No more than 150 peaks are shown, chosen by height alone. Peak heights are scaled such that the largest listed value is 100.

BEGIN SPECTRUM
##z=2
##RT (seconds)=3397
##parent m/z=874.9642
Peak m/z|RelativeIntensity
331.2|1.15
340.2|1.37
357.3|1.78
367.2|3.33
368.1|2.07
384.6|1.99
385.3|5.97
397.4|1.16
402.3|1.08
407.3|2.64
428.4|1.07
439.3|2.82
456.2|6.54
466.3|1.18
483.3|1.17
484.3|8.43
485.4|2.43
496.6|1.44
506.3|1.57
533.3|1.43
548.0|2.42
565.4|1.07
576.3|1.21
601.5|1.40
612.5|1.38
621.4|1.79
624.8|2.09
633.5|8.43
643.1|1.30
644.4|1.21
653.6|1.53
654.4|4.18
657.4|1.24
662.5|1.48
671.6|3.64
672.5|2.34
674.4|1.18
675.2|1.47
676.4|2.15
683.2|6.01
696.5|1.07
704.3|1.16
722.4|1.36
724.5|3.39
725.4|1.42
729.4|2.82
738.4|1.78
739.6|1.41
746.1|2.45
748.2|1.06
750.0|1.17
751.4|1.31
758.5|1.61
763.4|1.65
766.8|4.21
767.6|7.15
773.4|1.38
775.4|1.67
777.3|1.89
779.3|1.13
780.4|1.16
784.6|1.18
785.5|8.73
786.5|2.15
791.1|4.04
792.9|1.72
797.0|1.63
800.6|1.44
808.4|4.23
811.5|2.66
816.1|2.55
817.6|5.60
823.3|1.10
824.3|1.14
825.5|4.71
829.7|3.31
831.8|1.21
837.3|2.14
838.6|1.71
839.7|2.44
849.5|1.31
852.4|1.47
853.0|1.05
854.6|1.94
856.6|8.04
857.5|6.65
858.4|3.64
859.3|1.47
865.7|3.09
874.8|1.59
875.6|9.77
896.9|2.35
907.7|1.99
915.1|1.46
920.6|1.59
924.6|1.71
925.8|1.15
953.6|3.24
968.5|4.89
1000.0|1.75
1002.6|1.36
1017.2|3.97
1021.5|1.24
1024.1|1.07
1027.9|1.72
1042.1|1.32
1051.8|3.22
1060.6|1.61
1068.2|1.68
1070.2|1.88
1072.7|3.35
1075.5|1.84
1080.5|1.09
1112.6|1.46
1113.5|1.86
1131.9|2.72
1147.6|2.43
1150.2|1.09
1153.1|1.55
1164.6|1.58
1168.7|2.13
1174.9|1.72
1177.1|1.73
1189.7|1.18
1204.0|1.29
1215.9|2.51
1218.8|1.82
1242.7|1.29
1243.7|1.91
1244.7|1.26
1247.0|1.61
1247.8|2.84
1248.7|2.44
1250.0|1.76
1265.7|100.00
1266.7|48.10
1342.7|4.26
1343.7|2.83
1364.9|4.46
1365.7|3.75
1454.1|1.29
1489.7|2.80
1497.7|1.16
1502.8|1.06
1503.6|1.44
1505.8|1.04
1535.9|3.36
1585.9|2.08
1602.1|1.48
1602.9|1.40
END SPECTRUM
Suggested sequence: VGVEVPNTQTSMVFLK (prob. 99%)
PTMs: none; Calculated monoisotopic mass: 1747.9179 Da; Error: -2.3 ppm; Intensity explained: 44%; Backbone bonds with an ion: 8 of 15; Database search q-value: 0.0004
Peaks accounted for:
  367.2 b4-H2O
  385.3 b4
  407.3 y3
  484.3 b5
  485.4 b5 iso1
  633.5 y11 2+
  724.5 y6
  725.4 y6 iso1
  825.5 y7
  953.6 y8
  1168.7 y10
  1247.8 y11-H2O
  1265.7 y11
  1266.7 y11 iso1
  1342.7 b13
  1343.7 b13 iso1
  1364.9 y12
  1365.7 y12 iso1
  1489.7 b14
  1585.9 b15-NH3

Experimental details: Experimental condition: run type: fraction series; organism: Methanosaeta and Candidatus Velamenicoccus archaeovorus (enrichment culture); material: cells; medium: methanogenic medium with limonene as carbon source; fraction: gel slice 01. Protease used: trypsin. Peptides were fragmented with CID and the spectra were recorded on LTQ Orbitrap Velos. Expect fragment mass errors of up to 0.5 m/z.